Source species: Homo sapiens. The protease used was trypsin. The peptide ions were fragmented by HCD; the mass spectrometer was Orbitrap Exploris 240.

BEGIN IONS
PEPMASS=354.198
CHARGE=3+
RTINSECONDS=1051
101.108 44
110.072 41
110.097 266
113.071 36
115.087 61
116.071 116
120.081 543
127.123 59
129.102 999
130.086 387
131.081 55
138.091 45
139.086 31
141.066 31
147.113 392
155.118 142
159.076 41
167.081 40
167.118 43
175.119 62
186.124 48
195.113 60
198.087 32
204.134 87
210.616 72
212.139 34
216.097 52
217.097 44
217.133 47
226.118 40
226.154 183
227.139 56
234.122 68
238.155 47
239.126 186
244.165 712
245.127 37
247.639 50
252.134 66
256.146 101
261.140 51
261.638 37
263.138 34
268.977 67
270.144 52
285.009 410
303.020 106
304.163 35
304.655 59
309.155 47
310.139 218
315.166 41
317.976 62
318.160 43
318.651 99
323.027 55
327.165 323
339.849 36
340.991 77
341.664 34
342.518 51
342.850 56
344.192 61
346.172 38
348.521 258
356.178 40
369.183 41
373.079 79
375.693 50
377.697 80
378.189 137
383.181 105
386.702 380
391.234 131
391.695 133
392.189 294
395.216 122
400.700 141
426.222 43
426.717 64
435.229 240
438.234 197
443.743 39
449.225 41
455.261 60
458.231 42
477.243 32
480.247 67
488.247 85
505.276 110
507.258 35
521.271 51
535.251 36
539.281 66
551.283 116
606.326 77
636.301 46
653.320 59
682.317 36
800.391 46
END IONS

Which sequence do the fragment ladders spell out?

The precursor m/z of 354.198 at charge 3+ translates to a neutral mass of 1059.572 Da.

Beginning at water plus a proton (19.018), read the y ions from the C-terminus:
y1 147.113: +128.095 = K
y2 244.165: +97.052 = P
y3 391.234: +147.069 = F
y4 505.276: +114.042 = N
y5 606.326: +101.050 = T
MH+ minus the last y ion: 454.25 = a gap that this step does not resolve

b series, reading in from the N-terminus, initial value a proton (1.007):
b1 155.118: +154.111 = K with the terminal +26.02
b2 212.139: +57.021 = G
b3 327.165: +115.026 = D
b4 455.261: +128.096 = K

(+26.02)-KGDKTNFPK, calculated mass 1059.571 Da, is the peptide that was matched.

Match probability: 0.90
Interpreted peaks:
129.102  y1-H2O
244.165  y2
120.081  imm(F)
147.113  y1
130.086  y1-NH3
327.165  b3
348.521  p-NH3³⁺
310.139  b3-NH3
438.234  b4-NH3
226.154  y2-H2O
155.118  b1
400.700  b7-NH3²⁺
391.234  y3
505.276  y4
488.247  y4-NH3
606.326  y5
539.281  b5-NH3
344.192  int(KTN)
455.261  b4
195.113  b2-NH3
653.320  b6-NH3
127.123  a1
227.139  y2-NH3
270.144  b5-NH3²⁺
309.155  b3-H2O
800.391  b7-NH3
101.108  imm(K)
449.225  b8-NH3²⁺
212.139  b2